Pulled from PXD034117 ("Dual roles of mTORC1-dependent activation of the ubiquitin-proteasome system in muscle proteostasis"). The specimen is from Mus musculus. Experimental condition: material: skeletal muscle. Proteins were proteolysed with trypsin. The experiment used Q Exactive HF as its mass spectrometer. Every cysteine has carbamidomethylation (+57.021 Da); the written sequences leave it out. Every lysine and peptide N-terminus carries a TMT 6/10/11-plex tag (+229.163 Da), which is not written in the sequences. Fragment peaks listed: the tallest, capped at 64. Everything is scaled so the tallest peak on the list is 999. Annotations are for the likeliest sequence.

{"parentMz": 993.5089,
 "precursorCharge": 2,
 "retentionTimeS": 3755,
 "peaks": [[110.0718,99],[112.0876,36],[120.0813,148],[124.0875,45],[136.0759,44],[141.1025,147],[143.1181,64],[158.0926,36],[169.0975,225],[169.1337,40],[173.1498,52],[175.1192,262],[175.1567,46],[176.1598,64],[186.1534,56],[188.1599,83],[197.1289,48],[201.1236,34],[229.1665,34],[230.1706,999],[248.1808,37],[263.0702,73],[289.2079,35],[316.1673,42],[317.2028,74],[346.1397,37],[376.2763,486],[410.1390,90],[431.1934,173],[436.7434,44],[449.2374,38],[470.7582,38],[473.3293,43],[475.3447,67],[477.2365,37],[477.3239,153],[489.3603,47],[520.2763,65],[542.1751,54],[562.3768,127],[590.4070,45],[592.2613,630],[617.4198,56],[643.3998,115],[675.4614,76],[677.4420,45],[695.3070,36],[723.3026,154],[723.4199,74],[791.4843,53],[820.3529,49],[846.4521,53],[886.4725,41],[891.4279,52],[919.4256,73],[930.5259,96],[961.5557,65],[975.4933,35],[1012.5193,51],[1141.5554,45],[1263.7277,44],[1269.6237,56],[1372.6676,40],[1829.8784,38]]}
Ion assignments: {"120.0813": "imm(F)", "230.1706": "intact tag", "289.2079": "a1", "317.2028": "b1", "376.2763": "y1", "449.2374": "a2", "477.2365": "b2", "477.3239": "y2", "590.4070": "y3", "592.2613": "b3", "677.4420": "y4", "695.3070": "a4", "723.3026": "b4", "791.4843": "y5", "820.3529": "b5", "891.4279": "a6", "919.4256": "b6", "1263.7277": "y9"}
Peptide call: SCDMPVFENSITK
Confidence in the match: 99%
Precursor mass error: +1.4 ppm | Intensity explained: 50% | Bonds covered: 11 of 12 | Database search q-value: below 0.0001 | Measured neutral mass: 1985.003 Da